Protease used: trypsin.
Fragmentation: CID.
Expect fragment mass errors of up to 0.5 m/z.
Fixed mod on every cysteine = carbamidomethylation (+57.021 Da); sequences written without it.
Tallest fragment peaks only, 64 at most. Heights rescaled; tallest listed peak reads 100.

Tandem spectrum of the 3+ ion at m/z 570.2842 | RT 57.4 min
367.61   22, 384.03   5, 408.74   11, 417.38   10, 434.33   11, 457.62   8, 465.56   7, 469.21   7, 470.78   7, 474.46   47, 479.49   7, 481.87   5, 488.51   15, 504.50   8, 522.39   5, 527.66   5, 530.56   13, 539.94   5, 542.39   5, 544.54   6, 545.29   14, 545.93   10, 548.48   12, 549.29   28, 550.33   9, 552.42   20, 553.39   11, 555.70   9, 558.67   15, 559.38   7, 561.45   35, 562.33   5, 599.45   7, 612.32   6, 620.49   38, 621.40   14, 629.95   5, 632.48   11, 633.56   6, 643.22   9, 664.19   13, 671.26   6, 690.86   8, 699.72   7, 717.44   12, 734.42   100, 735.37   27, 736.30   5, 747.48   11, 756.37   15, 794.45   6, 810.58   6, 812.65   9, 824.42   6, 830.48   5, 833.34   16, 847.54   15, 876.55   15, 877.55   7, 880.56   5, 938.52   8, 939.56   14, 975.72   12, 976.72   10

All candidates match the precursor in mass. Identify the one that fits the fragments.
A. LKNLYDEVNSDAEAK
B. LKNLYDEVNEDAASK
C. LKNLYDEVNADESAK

Pick C, LKNLYDEVNADESAK.

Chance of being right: 99%
Fragment ions:
m/z 367.61: y7++
m/z 417.38: y8++
m/z 434.33: y4
m/z 481.87: y9++
m/z 488.51: b8++
m/z 545.29: b9++
m/z 549.29: y5
m/z 550.33: y5 iso1
m/z 620.49: y6
m/z 621.40: y6 iso1
m/z 632.48: b5
m/z 633.56: b5 iso1
m/z 734.42: y7 or y13++
m/z 747.48: b6
m/z 876.55: b7
m/z 877.55: b7 iso1
m/z 975.72: b8